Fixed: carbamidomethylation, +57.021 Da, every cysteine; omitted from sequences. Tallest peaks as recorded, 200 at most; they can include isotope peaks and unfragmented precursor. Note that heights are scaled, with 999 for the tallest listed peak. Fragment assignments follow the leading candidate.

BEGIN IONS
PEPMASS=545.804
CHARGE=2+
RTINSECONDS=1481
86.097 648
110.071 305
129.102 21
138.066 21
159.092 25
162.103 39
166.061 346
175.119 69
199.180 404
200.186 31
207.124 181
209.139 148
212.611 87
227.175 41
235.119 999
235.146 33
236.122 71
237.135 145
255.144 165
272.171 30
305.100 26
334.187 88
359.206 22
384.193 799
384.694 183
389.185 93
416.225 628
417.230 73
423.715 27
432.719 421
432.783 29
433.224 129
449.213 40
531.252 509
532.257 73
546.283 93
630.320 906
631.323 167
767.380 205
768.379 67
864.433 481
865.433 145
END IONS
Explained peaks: y(1) at 175.119, y(2) at 272.171, y(3) at 359.206, y(4) at 416.225, y(5) at 531.252, y(6) at 630.320, y(7) at 767.380, y(7)^2+ at 384.193, y(8) at 864.433, y(8)^2+ at 432.719, b(2) at 227.175, y(2)-17 at 255.144, y(8)-18^2+ at 423.715, a(2) at 199.180, int. PH-28 at 207.124, int. HV-28 at 209.139, int. PH at 235.119, int. HV at 237.135, int. PHV at 334.187, int. PHVD at 449.213, imm. L/I at 86.097, imm. H at 110.071, a(2) 13C at 200.186, int. PH 13C at 236.122, y(7)^2+ 13C at 384.694, y(4) 13C at 417.230, y(8)^2+ 13C at 433.224, y(5) 13C at 532.257, y(6) 13C at 631.323, y(7) 13C at 768.379, y(8) 13C at 865.433
Peptide matches:
1) IIPHVDGSPR	near certain, 99%
Modifications: none; Elemental formula: C48H79N15O14; Calculated mass: 1089.5931 Da; Matched intensity: 91%; Observed mass: 1089.593 Da; Order not shown by the fragments: none

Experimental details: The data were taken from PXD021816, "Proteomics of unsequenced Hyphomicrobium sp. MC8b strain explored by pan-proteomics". The sample was obtained from Hyphomicrobium sp. MC8b. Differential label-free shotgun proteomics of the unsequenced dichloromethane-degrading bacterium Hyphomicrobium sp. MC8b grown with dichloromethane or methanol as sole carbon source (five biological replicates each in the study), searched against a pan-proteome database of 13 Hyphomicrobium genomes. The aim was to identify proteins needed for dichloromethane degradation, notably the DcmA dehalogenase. enzyme=trypsin. Instrument of acquisition: Q Exactive HF.